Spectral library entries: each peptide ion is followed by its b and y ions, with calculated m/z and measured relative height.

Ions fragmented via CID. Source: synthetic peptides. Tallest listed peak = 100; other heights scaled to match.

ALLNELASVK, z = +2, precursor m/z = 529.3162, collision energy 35
185.128 25 b2
246.181 5 y2
298.213 13 b3
333.213 37 y3
404.250 26 y4
412.255 6 b4
437.256 51 y8++
493.798 5 y9++
517.334 20 y5
541.298 5 b5
646.377 17 y6
654.382 10 b6
725.419 12 b7
760.420 70 y7
812.451 3 b8
873.504 100 y8
911.520 8 b9

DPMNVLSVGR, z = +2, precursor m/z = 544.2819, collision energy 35
175.119 3 y1
213.087 4 b2
232.140 15 y2
331.209 18 y3
344.127 10 b3
418.241 66 y4
438.242 13 y8++
458.170 28 b4
486.768 23 y9++
531.325 100 y5
557.239 59 b5
630.393 39 y6
670.323 42 b6
744.436 52 y7
757.355 8 b7
856.423 7 b8
875.477 12 y8
913.445 4 b9

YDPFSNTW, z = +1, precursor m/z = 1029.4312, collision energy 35
507.220 3 y4
523.219 3 b4
610.251 8 b5
724.294 16 b6
751.341 100 y6
825.341 62 b7

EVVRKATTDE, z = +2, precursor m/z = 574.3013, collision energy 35
229.118 4 b2
263.087 9 y2
364.135 6 y3
410.712 3 y7++
443.261 3 b8++
460.246 20 y8++
465.183 16 y4
484.288 8 b4
500.775 100 b9++
509.780 57 y9++
536.220 8 y5
612.383 11 b5
664.315 6 y6
683.420 17 b6
784.468 10 b7
820.416 6 y7
885.515 4 b8
919.484 12 y8
1000.542 2 b9

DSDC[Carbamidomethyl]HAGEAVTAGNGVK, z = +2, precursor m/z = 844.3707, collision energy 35
303.203 1 y3
417.246 7 y4
472.164 2 b9++
473.254 6 y10++
474.267 15 y5
478.124 3 b4
501.764 2 y11++
521.698 10 b10++
537.283 3 y12++
545.304 18 y6
605.812 13 y13++
607.741 1 b12++
615.183 28 b5
646.352 32 y7
686.220 100 b6
721.784 12 b15++
743.241 15 b7
745.420 20 y8
771.318 7 b16++
786.857 55 y16++
816.457 31 y9
872.284 34 b8
943.321 16 b9
945.500 14 y10
1002.521 93 y11
1042.389 28 b10
1073.559 64 y12
1143.437 11 b11
1210.617 16 y13
1214.474 11 b12
1271.496 5 b13
1370.648 5 y14
1385.539 3 b14
1442.560 3 b15
1541.629 14 b16

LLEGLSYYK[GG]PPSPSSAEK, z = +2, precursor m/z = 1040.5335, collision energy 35
413.239 1 b4
613.356 1 b6
618.309 6 y6
705.341 2 y7
776.419 3 b7
777.875 2 y13++
802.394 3 y8
862.928 2 y15++
899.447 100 y9
927.449 3 y16++
939.482 5 b8
983.991 10 y17++
1141.585 14 y10
1181.620 48 b9
1278.673 1 b10
1304.648 10 y11
1462.758 3 b12
1467.711 5 y12
1554.743 6 y13

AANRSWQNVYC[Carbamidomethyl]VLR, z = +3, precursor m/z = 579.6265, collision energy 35
175.119 2 y1
250.632 1 b5++
274.155 2 y4++
288.203 4 y2
343.672 2 b6++
355.686 17 y5++
387.271 8 y3
405.221 3 y6++
407.701 11 b7++
413.226 2 b4
462.242 4 y7++
464.723 23 b8++
500.258 32 b5
514.257 75 b9++
526.271 5 y8++
547.302 27 y4
595.789 9 b10++
619.311 1 y9++
662.827 1 y10++
675.804 4 b11++
686.337 4 b6
710.365 100 y5
725.338 4 b12++
740.878 2 y11++
781.880 5 b13++
797.899 12 y12++
809.434 8 y6
814.395 5 b7
833.418 1 y13++
923.477 12 y7
928.438 4 b8
1027.507 7 b9
1051.535 1 y8

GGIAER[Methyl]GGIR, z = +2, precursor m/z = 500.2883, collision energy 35
175.119 40 y1
228.134 16 b3
286.685 100 y5++
288.203 4 y2
299.171 8 b4
328.180 2 b7++
345.224 8 y3
351.206 3 y6++
356.690 2 b8++
386.725 7 y7++
402.246 64 y4
413.233 1 b9++
428.214 10 b5
443.267 9 y8++
471.778 37 y9++
572.363 3 y5
598.331 16 b6
655.352 6 b7
701.405 1 y6
712.374 28 b8
772.442 1 y7
825.458 80 b9

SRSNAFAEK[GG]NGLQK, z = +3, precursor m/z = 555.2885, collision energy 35
223.142 1 y4++
244.140 7 b2
258.630 19 b5++
275.171 10 y2
280.164 1 y5++
331.172 5 b3
332.164 7 b6++
367.683 16 b7++
388.255 11 y3
401.233 41 y6++
432.204 10 b8++
445.277 50 y4
465.754 31 y7++
501.272 74 y8++
516.253 82 b5
559.320 2 y5
574.807 7 y9++
610.325 26 y10++
638.805 17 b11++
663.321 100 b6
667.347 2 y11++
695.347 32 b12++
710.863 34 y12++
734.358 93 b7
759.376 78 b13++
788.913 4 y13++
801.458 35 y6
863.401 50 b8
930.500 32 y7
1001.537 15 y8
1105.538 1 b9

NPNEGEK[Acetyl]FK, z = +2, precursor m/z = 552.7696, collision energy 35
212.103 6 b2
294.181 7 y2
326.146 2 b3
447.222 16 y7++
455.188 10 b4
464.287 12 y3
495.748 100 y8++
593.329 4 y4
641.253 3 b6
650.351 42 y5
779.393 30 y6
811.358 3 b7
893.436 16 y7
958.427 4 b8